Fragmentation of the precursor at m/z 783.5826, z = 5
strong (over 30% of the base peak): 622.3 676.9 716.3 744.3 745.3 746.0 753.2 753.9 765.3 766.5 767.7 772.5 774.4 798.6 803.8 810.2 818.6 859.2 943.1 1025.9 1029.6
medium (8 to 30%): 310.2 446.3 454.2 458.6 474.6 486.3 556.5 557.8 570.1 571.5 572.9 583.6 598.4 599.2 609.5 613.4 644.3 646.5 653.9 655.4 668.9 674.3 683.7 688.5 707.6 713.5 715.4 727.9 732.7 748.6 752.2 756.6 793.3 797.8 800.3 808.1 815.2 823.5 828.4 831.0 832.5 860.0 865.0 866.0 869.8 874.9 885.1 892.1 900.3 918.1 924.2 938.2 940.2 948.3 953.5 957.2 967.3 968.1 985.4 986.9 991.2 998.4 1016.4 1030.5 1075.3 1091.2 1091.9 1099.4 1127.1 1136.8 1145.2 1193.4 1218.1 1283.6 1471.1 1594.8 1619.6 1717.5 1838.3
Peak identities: 744.3 (y_7); 815.2 (y_8 +A); 572.9 (y_11²⁺ +VET); 622.3 (y_12²⁺ +V); 1025.9 (y_20²⁺); 1099.4 (y_21²⁺ +M(+15.99)); 644.3 (b_6); 715.4 (b_7 +A); 828.4 (b_8 +I); 1127.1 (b_21²⁺)
Leading candidate: VSSIEQAIDEGYNVIVM(+15.99)PGYAFAEAVVETAGDNPDVK
Match probability: 90%
Modifications: oxidation on M17 | Backbone bonds with an ion: 10 of 36 | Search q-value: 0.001 | Stretches of unproven order: V1-Q6, D9-V16, P18-A21, F22-A25, V27-T29, G31-K37

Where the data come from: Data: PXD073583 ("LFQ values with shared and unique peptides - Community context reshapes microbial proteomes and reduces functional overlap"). The sample: medium: YCFA medium. Protease: trypsin. Fragmentation used: CID. The fragment scans are low resolution (about ±0.5 m/z).